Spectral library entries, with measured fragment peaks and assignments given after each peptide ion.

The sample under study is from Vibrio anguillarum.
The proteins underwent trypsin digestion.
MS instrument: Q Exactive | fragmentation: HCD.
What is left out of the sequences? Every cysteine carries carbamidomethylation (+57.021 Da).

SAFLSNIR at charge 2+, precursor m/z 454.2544
- 70.066 (rel. 2)
- 72.081 (rel. 7)
- 84.081 (rel. 1)
- 86.061 (rel. 1)
- 86.097 (rel. 23) = imm L/I
- 87.056 (rel. 6) = imm N
- 91.983 (rel. 1)
- 102.055 (rel. 2)
- 110.072 (rel. 1)
- 120.081 (rel. 100) = imm F
- 129.102 (rel. 3)
- 131.082 (rel. 50) = a2
- 147.113 (rel. 1)
- 158.093 (rel. 2) = y1-17
- 159.077 (rel. 20) = b2
- 175.119 (rel. 7) = y1
- 191.118 (rel. 3) = int AF-28
- 200.140 (rel. 1)
- 201.124 (rel. 1) = int LS
- 202.083 (rel. 2) = int SN
- 219.113 (rel. 2) = int AF
- 219.149 (rel. 3)
- 233.165 (rel. 19) = int FL-28
- 249.123 (rel. 1)
- 261.124 (rel. 4)
- 261.160 (rel. 4) = int FL
- 271.176 (rel. 2) = y2-17
- 276.167 (rel. 1)
- 288.203 (rel. 2) = y2
- 306.145 (rel. 6) = b3
- 315.166 (rel. 1) = int LSN
- 366.213 (rel. 2) = y6-18^2+
- 402.246 (rel. 3) = y3
- 489.278 (rel. 27) = y4
- 584.352 (rel. 1) = y5-18
- 602.362 (rel. 11) = y5
- 749.431 (rel. 5) = y6
Posterior probability: 0.99

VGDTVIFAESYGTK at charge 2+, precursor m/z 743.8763
- 110.072 (rel. 10)
- 120.081 (rel. 26) = imm F
- 126.128 (rel. 8)
- 128.107 (rel. 9)
- 129.102 (rel. 49) = a2
- 130.086 (rel. 13) = y1-17
- 136.076 (rel. 16) = imm Y
- 147.113 (rel. 29) = y1
- 155.118 (rel. 14)
- 157.097 (rel. 35) = b2
- 159.077 (rel. 11) = int GT
- 171.149 (rel. 11)
- 173.129 (rel. 36) = int TV-28
- 183.113 (rel. 21) = int TV-18
- 185.165 (rel. 11) = int VI-28
- 187.072 (rel. 13)
- 189.087 (rel. 13) = int DT-28
- 199.071 (rel. 18) = int DT-18
- 199.144 (rel. 14)
- 200.139 (rel. 8)
- 201.087 (rel. 8) = int AE
- 201.123 (rel. 45) = int TV
- 211.144 (rel. 14)
- 213.160 (rel. 12) = int VI
- 217.082 (rel. 32) = int DT
- 219.113 (rel. 15) = int FA
- 233.165 (rel. 14) = int IF-28
- 248.161 (rel. 16) = y2
- 251.103 (rel. 9) = int SY
- 256.093 (rel. 46) = int GDT-18
- 261.160 (rel. 13) = int IF
- 270.145 (rel. 10)
- 272.124 (rel. 56) = b3
- 274.103 (rel. 53) = int GDT
- 287.171 (rel. 8) = y3-18
- 288.120 (rel. 9) = int AES
- 298.140 (rel. 21) = int DTV-18
- 305.182 (rel. 54) = y3
- 314.207 (rel. 8) = int TVI
- 315.130 (rel. 20)
- 316.150 (rel. 8) = int DTV
- 326.170 (rel. 18)
- 327.166 (rel. 26)
- 328.150 (rel. 13)
- 329.145 (rel. 11)
- 332.197 (rel. 7) = int IFA
- 345.177 (rel. 19) = a4
- 348.157 (rel. 11) = int FAE
- 355.161 (rel. 100) = b4-18
- 373.172 (rel. 73) = b4
- 409.209 (rel. 15)
- 426.235 (rel. 16)
- 427.218 (rel. 10)
- 428.215 (rel. 8)
- 444.245 (rel. 20) = a5
- 454.229 (rel. 26) = b5-18
- 468.245 (rel. 42) = y4
- 472.240 (rel. 24) = b5
- 486.255 (rel. 8)
- 555.278 (rel. 46) = y5
- 684.320 (rel. 22) = y6
- 755.357 (rel. 35) = y7
- 902.426 (rel. 55) = y8
- 1015.509 (rel. 51) = y9
Posterior probability: 0.99

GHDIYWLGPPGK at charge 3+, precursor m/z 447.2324
- 102.055 (rel. 5)
- 104.053 (rel. 10)
- 110.072 (rel. 15) = imm H
- 120.081 (rel. 15)
- 127.087 (rel. 27)
- 129.066 (rel. 9)
- 129.102 (rel. 18) = y1-18
- 130.065 (rel. 27)
- 130.086 (rel. 6) = y1-17
- 132.081 (rel. 9)
- 136.076 (rel. 68) = imm Y
- 143.118 (rel. 9)
- 147.113 (rel. 11) = y1
- 155.082 (rel. 22)
- 157.134 (rel. 6)
- 158.092 (rel. 5)
- 159.092 (rel. 100) = imm W
- 170.060 (rel. 9)
- 175.119 (rel. 32)
- 179.082 (rel. 30)
- 187.087 (rel. 19)
- 187.108 (rel. 5) = y2-17
- 195.088 (rel. 12) = b2
- 197.129 (rel. 17)
- 204.134 (rel. 5) = y2
- 207.076 (rel. 18)
- 215.139 (rel. 33)
- 221.129 (rel. 6)
- 223.063 (rel. 8)
- 228.135 (rel. 7) = y5^2+
- 249.160 (rel. 10)
- 272.176 (rel. 5)
- 273.179 (rel. 6)
- 276.167 (rel. 7)
- 301.187 (rel. 23) = y3
- 310.115 (rel. 18) = b3
- 312.179 (rel. 6)
- 315.675 (rel. 6)
- 316.177 (rel. 10)
- 316.678 (rel. 11)
- 343.690 (rel. 5)
- 347.204 (rel. 18)
- 348.207 (rel. 19)
- 359.029 (rel. 11)
- 361.026 (rel. 8)
- 398.240 (rel. 20) = y4
- 412.206 (rel. 5)
- 413.209 (rel. 6)
- 423.199 (rel. 12) = b4
- 437.250 (rel. 5)
- 455.262 (rel. 32) = y5
- 459.247 (rel. 8) = y8^2+
- 460.288 (rel. 8)
- 461.292 (rel. 16)
- 462.293 (rel. 18)
- 558.269 (rel. 5) = a5
- 568.346 (rel. 6) = y6
- 573.290 (rel. 18)
- 586.263 (rel. 10) = b5
- 647.371 (rel. 9)
- 648.373 (rel. 18)
- 649.375 (rel. 22)
- 686.373 (rel. 9)
- 772.341 (rel. 6) = b6
Posterior probability: 0.99